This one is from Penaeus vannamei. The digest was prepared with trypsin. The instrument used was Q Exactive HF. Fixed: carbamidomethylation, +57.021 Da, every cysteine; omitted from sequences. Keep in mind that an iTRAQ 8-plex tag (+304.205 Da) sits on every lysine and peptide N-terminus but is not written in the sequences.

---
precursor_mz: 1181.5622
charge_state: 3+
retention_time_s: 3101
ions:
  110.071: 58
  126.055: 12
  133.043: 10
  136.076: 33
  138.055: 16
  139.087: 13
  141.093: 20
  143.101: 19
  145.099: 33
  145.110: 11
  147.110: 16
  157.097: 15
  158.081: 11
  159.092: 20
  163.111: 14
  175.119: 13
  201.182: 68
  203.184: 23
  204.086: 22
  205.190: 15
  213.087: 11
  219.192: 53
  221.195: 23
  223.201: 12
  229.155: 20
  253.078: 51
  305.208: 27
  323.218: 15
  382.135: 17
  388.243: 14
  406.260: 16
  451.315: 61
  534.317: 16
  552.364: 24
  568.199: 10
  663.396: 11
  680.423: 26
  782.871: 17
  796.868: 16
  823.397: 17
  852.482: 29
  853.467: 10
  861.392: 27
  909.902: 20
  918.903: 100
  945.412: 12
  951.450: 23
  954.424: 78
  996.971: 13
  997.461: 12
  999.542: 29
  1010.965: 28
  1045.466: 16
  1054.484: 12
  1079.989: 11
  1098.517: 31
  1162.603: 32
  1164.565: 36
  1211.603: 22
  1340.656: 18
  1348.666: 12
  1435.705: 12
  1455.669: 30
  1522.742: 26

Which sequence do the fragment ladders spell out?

Precursor record: m/z 1181.5622 | charge 3+ | neutral mass 3541.665 Da.

y ladder (C-terminus first), start = water + proton (19.018):
y1 451.315: +432.297 = K(+304.21)
y2 552.364: +101.049 = T
y3 680.423: +128.059 = Q
y5 852.482: +172.059 = a gap consistent with D + G
y6 999.542: +147.060 = F
y7 1162.603: +163.061 = Y
y8 1348.666: +186.063 = W
y9 1435.705: +87.039 = S
y10 1522.742: +87.037 = S
Beyond the last y ion, up to the whole peptide (MH+): 2019.93 = residues left unassigned

Starting from a proton (1.007), the b series reads from the N-terminus:
b1 406.260: +405.253 = T with the terminal +304.21
b2 534.317: +128.057 = Q
b4 823.397: +289.080 = a gap consistent with C(+57.02) + E
b5 951.450: +128.053 = Q
b6 1098.517: +147.067 = F
b7 1211.603: +113.086 = L/I
b8 1340.656: +129.053 = E
b9 1455.669: +115.013 = D

b 1455.669 plus y 1522.742 differs from the neutral mass plus two protons by 565.27 = residues left unassigned

The steps fix TQ[289.080]QFLED[565.27]SSWYF[172.059]QTK, where a mass stands for residues that they leave open. L stands for leucine or isoleucine, which have the same mass.

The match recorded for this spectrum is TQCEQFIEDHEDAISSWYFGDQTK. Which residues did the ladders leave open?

- C[+57.0215]E: calculated 289.073, observed 289.080
- HEDAI: calculated 565.250, observed 565.27
- GD: calculated 172.048, observed 172.059
Peptide mass: 3541.656 Da (calculated).

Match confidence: very high
Peak labels:
110.071: imm. H
133.043: imm. C(cam)
136.076: imm. Y
159.092: imm. W
382.135: EDH internal
406.260: b(1)
451.315: y(1)
534.317: b(2)
552.364: y(2)
663.396: y(3)-NH3
680.423: y(3)
796.868: b(10)²⁺
823.397: b(4)
852.482: y(5)
861.392: b(11)²⁺
909.902: b(12)-H2O²⁺
918.903: b(12)²⁺
945.412: b(13)-H2O²⁺
951.450: b(5)
954.424: b(13)²⁺
999.542: y(6)
1010.965: b(14)²⁺
1045.466: b(15)-H2O²⁺
1054.484: b(15)²⁺
1098.517: b(6)
1162.603: y(7)
1211.603: b(7)
1340.656: b(8)
1348.666: y(8)
1435.705: y(9)
1455.669: b(9)
1522.742: y(10)